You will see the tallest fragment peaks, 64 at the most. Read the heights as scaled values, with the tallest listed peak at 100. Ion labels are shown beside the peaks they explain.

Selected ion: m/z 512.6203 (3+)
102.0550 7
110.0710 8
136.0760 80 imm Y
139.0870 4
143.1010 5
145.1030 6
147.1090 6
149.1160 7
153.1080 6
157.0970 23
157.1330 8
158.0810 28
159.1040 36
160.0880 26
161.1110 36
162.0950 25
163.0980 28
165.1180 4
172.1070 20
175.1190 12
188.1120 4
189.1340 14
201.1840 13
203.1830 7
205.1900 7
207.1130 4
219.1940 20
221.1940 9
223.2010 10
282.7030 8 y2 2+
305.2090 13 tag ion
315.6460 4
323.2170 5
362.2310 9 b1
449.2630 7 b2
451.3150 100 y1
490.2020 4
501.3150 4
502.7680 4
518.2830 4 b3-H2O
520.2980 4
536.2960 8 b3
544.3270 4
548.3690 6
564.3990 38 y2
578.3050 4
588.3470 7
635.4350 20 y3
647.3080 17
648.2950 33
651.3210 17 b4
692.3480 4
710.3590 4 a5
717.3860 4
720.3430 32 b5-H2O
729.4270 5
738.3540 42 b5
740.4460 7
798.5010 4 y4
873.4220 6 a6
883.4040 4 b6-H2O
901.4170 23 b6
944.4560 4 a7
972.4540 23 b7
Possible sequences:
* [iTRAQ8plex]-GSSN[Deamidated]SYAIK[iTRAQ8plex] - 99%
PTMs: an iTRAQ 8-plex tag on the N-terminus, deamidation on N4 and an iTRAQ 8-plex tag on K9 | Monoisotopic mass: 1534.8452 Da | Precursor mass error: -4.0 ppm | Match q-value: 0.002 | From protein: Small ribosomal subunit protein uS7 domain-containing protein (PHATRDRAFT_29097, B7G544) | Residues whose order the peaks leave open: none

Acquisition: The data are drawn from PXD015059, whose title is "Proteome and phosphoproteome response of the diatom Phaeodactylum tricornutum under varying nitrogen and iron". Species of origin: Phaeodactylum tricornutum. Sample conditions: material: cells. Protein digestion was performed with trypsin. Measurements were performed with LTQ Orbitrap Velos as the instrument.